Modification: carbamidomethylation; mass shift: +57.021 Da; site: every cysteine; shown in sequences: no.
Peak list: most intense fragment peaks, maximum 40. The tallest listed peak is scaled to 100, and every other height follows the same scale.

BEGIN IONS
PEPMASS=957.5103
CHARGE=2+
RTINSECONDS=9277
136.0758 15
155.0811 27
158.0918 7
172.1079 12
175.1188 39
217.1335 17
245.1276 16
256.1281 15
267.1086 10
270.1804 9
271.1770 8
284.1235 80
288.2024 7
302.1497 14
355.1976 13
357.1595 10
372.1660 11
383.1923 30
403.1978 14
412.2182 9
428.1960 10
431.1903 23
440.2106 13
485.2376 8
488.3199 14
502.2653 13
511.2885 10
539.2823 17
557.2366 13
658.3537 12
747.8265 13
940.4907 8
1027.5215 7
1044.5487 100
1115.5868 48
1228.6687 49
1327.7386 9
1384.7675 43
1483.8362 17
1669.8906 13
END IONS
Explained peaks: {"1044.5487": "y10", "284.1235": "int PGE", "1228.6687": "y12", "1115.5868": "y11", "1384.7675": "y14", "175.1188": "y1", "383.1923": "int PGEV", "155.0811": "int PG", "431.1903": "b4", "217.1335": "a2", "539.2823": "int PGEVGV", "1483.8362": "y15", "245.1276": "b2", "403.1978": "a4", "488.3199": "y4", "302.1497": "b3", "1669.8906": "y17", "440.2106": "int PGEVG", "557.2366": "int PGMAAE", "428.1960": "int PGMAA", "357.1595": "int APGM", "1327.7386": "y13", "270.1804": "int GVL", "271.1770": "y2-NH3", "1027.5215": "y10-NH3", "288.2024": "y2", "158.0918": "y1-NH3"}
Peptide: FPGEVGVLAPGMAAEVTLR (0.99)
Molecular formula: C86H140N22O25S
Theoretical neutral mass: 1913.0081 Da
From protein: Deleted in lung and esophageal cancer protein 1 Ig-like domain-containing protein (CHLRE_06g296850v5, A0A2K3DQM4)
Organism: Chlamydomonas reinhardtii
Residues whose order the peaks leave open: F1-P2, P10-E15, V16-T17

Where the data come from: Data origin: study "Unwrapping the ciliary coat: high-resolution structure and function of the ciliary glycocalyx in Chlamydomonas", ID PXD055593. Derived from Chlamydomonas reinhardtii. Digest: trypsin. Spectra were recorded on Q Exactive HF using HCD fragmentation.